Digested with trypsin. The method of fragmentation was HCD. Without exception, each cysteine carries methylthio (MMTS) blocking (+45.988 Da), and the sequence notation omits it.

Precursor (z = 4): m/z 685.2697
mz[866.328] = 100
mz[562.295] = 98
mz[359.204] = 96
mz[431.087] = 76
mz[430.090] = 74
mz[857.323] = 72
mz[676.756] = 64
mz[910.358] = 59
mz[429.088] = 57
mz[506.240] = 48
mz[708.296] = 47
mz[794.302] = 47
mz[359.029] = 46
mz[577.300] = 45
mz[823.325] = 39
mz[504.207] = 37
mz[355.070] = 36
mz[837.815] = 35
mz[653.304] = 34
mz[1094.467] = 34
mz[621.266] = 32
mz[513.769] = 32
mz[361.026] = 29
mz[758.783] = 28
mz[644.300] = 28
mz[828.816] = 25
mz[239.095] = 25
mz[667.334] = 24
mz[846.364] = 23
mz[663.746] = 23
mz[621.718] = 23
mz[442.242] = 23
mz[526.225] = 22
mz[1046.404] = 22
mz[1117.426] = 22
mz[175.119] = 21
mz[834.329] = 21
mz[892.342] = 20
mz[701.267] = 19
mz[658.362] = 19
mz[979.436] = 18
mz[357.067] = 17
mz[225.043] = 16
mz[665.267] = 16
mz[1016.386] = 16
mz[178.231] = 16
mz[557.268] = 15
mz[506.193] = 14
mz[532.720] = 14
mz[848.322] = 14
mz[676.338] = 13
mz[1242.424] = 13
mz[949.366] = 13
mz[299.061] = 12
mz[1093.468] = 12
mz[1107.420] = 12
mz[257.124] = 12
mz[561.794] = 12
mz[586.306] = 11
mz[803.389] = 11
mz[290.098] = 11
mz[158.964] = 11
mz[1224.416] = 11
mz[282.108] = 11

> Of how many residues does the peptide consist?
The peptide has 27 residues.

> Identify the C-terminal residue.
Arginine, symbol R.

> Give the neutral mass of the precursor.
(m/z − 1.00728) × 4 = 2737.050 Da.

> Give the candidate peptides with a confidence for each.
SSDVHSSGSSDAHM(ox)DASGPSDSDM(ox)PSR
Match probability: 99%
Other candidates: none

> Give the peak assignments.
866.33 = b18^2; 359.20 = y3; 857.32 = b18-18^2; 910.36 = y8; 506.24 = y4; 708.30 = y6; 794.30 = b16^2; 823.33 = y7; 504.21 = y9^2; 837.82 = b17^2; 621.27 = y5; 758.78 = b15^2; 644.30 = y6-64; 828.82 = b17-18^2; 442.24 = y4-64; 526.23 = b5; 1046.40 = b11; 175.12 = y1; 892.34 = y8-18; 701.27 = b14^2; 557.27 = y5-64; 506.19 = b15^3; 532.72 = y10^2; 949.37 = b20-18^2; 290.10 = b3

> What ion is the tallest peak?
The annotation at m/z 866.328 is b18^2, which stands for the first 18 residues (SSDVHSSGSSDAHMDASG), charge 2+.